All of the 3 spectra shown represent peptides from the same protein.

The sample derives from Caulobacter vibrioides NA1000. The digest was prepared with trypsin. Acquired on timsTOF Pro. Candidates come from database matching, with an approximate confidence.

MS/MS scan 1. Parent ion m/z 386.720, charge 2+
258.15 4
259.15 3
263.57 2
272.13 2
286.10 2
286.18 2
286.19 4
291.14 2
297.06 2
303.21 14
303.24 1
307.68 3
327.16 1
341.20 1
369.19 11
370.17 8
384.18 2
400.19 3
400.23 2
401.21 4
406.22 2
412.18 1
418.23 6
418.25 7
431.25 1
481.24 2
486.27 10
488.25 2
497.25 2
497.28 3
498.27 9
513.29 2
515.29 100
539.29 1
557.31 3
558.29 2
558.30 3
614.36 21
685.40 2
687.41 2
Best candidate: SAVPDRK, 0.99
Peaks accounted for:
| m/z | ion |
|---|---|
| 515.29 | y4 |
| 614.36 | y5 |
| 303.21 | y2 |
| 369.19 | int. PDR |
| 498.27 | y4-NH3 |
| 418.25 | y3 |
| 401.21 | y3-NH3 |
| 286.19 | y2-NH3 |
| 258.15 | y4²⁺ |
| 497.28 | y4-H2O |
| 307.68 | y5²⁺ |
| 685.40 | y6 |
| 272.13 | int. DR |
| 400.23 | y3-H2O |

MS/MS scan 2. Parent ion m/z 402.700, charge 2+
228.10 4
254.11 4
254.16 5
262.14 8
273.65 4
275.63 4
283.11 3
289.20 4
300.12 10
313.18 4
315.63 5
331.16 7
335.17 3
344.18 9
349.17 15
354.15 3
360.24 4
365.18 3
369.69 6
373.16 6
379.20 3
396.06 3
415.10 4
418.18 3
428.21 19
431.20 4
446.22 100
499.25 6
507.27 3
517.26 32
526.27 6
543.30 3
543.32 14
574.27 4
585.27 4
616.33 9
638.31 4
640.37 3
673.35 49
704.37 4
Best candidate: MGVAPSDK, 0.99
Peaks accounted for:
| m/z | ion |
|---|---|
| 446.22 | y4 |
| 673.35 | y7 |
| 517.26 | y5 |
| 428.21 | y4-H2O |
| 349.17 | y3 |
| 300.12 | int. PSD |
| 616.33 | y6 |
| 262.14 | y2 |
| 331.16 | y3-H2O |
| 499.25 | y5-H2O |

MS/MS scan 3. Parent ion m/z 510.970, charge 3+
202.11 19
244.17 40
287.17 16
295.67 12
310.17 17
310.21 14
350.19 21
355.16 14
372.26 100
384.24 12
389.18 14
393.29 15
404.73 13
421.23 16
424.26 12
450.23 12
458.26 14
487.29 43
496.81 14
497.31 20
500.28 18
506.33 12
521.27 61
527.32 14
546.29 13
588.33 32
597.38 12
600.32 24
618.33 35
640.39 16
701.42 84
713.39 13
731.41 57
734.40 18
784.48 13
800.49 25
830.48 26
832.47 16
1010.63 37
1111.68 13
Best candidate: AYGKTPLVLTDKPK, 0.99
Peaks accounted for:
| m/z | ion |
|---|---|
| 372.26 | y3 |
| 701.42 | y6 |
| 521.27 | b5 |
| 731.41 | b7 |
| 487.29 | y4 |
| 244.17 | y2 |
| 1010.63 | y9 |
| 618.33 | b6 |
| 588.33 | y5 |
| 830.48 | b8 |
| 800.49 | y7 |
| 600.32 | b6-H2O |
| 497.31 | y9-NH3²⁺ |
| 202.11 | b4-NH3²⁺ |
| 640.39 | y12-NH3²⁺ |
| 458.26 | int. LTDK |
| 496.81 | y9-H2O²⁺ |
| 1111.68 | y10 |
| 713.39 | b7-H2O |
| 450.23 | int. YGKT |

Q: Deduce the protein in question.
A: Parvulin-like PPIase (CCNA_01971, A0A0H3C975).

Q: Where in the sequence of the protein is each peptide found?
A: MGVAPSDK (105-112), AYGKTPLVLTDKPK (309-322), SAVPDRK (323-329).

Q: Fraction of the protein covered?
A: In residues: 29 of 654, or 4%.